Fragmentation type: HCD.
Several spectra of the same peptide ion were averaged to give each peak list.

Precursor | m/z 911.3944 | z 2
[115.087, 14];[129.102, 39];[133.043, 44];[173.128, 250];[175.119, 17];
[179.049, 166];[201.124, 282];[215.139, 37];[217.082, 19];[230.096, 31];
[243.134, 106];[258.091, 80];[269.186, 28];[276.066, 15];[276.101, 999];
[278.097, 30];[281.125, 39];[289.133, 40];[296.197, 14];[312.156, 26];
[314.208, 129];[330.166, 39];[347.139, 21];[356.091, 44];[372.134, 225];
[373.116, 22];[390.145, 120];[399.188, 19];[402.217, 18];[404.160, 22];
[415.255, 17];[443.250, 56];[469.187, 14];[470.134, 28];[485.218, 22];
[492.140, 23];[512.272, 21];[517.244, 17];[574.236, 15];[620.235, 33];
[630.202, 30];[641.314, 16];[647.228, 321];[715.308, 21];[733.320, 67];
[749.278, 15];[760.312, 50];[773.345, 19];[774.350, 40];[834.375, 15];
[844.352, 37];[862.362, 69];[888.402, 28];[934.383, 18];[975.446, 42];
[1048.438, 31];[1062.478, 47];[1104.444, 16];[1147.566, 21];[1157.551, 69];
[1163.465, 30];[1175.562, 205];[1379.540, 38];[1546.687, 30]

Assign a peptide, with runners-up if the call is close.
SLLESEDC[Carbamidomethyl]KLPC[Carbamidomethyl]NPC[Carbamidomethyl] (almost certain, 99%)

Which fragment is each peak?
y1 179.049; y2 276.101; y3 390.145; y5 647.228; y6 760.312; y7 888.402; y8 1048.438; y9 1163.465; y11 1379.540; b2 201.124; b3 314.208; b4 443.250; b7 774.350; b8 934.383; b9 1062.478; b10 1175.562; b13 1546.687; y2-H2O 258.091; y3-H2O 372.134; y3-NH3 373.116; y5-NH3 630.202; b3-H2O 296.197; b5-H2O 512.272; b6-H2O 641.314; b10-H2O 1157.551; a2 173.128; a4 415.255; a10 1147.566; internal LE-CO 215.139; internal ES 217.082; internal LE 243.134; internal DC[Carbamidomethyl] 276.066; internal C[Carbamidomethyl]K 289.133; internal LES-H2O 312.156; internal LES 330.166; internal C[Carbamidomethyl]KL 402.217; internal DC[Carbamidomethyl]K 404.160; internal PC[Carbamidomethyl]NP 469.187; internal LPC[Carbamidomethyl]N 485.218; internal SEDC[Carbamidomethyl] 492.140; internal DC[Carbamidomethyl]KL 517.244; imm C(cam) 133.043

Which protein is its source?
Keratin, type I cuticular Ha4 (KRT34, O76011), residues 358 to 372.

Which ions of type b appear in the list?
b2, b3, b4, b7, b8, b9, b10 and b13.

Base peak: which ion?
The annotation at m/z 276.101 is y2, which stands for the last 2 residues (PC), charge 1+.

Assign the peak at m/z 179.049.
m/z 179.049 is due to y1, that is, the last residue (C), charge 1+.